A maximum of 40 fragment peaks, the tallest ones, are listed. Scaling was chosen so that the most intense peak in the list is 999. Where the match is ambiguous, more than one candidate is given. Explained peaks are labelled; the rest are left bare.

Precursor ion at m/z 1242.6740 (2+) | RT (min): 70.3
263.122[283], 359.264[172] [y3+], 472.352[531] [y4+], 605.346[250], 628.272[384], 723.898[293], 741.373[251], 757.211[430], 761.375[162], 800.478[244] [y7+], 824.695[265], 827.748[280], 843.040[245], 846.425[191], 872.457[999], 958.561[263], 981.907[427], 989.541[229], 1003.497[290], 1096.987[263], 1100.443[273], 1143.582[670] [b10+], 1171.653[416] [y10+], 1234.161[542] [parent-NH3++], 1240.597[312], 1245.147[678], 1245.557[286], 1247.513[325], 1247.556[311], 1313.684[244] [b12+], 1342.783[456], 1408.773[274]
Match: TVLVDWMANLGLIEEAEQLLVK
Estimated confidence: 0.60
Observed mass: 2483.333 Da

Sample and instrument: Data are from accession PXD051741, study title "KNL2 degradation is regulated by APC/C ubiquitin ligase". Sample species: Arabidopsis thaliana. Sample conditions: extract: IgG bead affinity purification, in-gel tryptic digest. The protein sample was treated with trypsin for digestion. The instrument in this experiment was maXis.